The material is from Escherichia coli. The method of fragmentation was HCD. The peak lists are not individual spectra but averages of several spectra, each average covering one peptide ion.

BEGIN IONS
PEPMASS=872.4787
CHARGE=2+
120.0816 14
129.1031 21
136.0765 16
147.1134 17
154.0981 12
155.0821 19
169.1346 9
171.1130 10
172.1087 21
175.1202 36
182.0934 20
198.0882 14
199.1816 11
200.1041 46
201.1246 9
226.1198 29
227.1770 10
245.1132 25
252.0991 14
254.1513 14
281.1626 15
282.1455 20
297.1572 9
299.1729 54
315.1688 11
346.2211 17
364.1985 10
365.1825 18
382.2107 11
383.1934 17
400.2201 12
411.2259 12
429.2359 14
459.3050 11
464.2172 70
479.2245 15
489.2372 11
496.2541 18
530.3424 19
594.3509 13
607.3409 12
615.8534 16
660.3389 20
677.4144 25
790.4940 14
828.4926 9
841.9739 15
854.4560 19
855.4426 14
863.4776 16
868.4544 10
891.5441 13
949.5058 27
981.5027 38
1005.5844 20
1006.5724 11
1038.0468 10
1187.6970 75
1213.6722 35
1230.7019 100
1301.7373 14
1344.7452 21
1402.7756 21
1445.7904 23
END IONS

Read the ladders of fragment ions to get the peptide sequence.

Converting the precursor at m/z 872.4787 (2+) to neutral mass gives 1742.943 Da.

Take water plus a proton (19.018) as the start and read the y series from the C-terminus:
y1 175.1202: +156.1024 = R
y2 346.2211: +171.1009 = K(+43.01)
y3 459.3050: +113.0839 = L/I
y4 530.3424: +71.0374 = A
y5 677.4144: +147.0720 = F
y6 790.4940: +113.0796 = L/I
y7 891.5441: +101.0501 = T
y8 1005.5844: +114.0403 = N
y10 1230.7019: +225.1175 = a gap (could be P + Q, in either order)
y11 1344.7452: +114.0433 = N
y12 1445.7904: +101.0452 = T
Gap between the last y ion and the whole peptide (MH+): 298.16 = an unassigned stretch

Series: b; read from: N-terminus; start: a proton (1.007):
b2 200.1041: +199.0968 = a gap (could be A + Q, in either order)
b3 299.1729: +99.0688 = V
b4 400.2201: +101.0472 = T

Sequence with mass gaps: [gap 199.0968]VTN[gap 225.1175]NTLFALK[Carbamyl]R. L = Leu or Ile.

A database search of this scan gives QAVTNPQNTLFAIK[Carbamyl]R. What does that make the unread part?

Gap 199.0968 -> QA (199.096)
Gap 225.1175 -> PQ (225.111)
The whole peptide comes to 1742.943 Da, against 1742.943 measured.

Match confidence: confident, 99%
Fragment ions: 175.1202 = y1, 346.2211 = y2, 459.3050 = y3, 530.3424 = y4, 677.4144 = y5, 790.4940 = y6, 891.5441 = y7, 1005.5844 = y8, 1230.7019 = y10, 615.8534 = y10++, 1344.7452 = y11, 1445.7904 = y12, 200.1041 = b2, 299.1729 = b3, 400.2201 = b4, 1213.6722 = y10-NH3, 607.3409 = y10-NH3++, 182.0934 = b2-H2O, 281.1626 = b3-H2O, 282.1455 = b3-NH3, 382.2107 = b4-H2O, 383.1934 = b4-NH3, 496.2541 = b5-H2O, 172.1087 = a2, 863.4776 = parent-H2O++, 171.1130 = int(AV), 201.1246 = int(VT), 226.1198 = int(PQ), 297.1572 = int(VTN-H2O), 315.1688 = int(VTN), 120.0816 = immonium F, 1006.5724 = y8 isotope